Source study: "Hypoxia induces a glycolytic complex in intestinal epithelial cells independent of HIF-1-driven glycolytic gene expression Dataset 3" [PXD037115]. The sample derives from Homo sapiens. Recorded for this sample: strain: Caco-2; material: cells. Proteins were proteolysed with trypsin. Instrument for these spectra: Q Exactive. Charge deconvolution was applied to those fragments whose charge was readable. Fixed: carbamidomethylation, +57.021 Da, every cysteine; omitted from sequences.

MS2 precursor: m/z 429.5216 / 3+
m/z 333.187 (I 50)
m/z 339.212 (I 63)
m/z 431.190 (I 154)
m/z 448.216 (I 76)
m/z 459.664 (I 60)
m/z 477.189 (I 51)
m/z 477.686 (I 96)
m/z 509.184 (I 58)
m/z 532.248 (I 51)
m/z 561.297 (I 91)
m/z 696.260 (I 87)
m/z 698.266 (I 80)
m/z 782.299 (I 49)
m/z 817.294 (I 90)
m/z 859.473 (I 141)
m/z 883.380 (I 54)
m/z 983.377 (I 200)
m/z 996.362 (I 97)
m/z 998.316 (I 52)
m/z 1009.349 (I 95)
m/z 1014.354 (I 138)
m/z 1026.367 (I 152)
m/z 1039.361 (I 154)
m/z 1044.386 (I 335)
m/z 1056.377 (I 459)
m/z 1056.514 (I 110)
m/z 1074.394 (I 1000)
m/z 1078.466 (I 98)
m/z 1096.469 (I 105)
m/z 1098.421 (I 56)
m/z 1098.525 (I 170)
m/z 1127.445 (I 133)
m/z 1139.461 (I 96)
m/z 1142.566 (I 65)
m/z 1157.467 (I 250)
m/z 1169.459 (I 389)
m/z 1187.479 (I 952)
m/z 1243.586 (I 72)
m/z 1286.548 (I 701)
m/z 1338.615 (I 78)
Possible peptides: unknown
Neutral mass: 1285.543 Da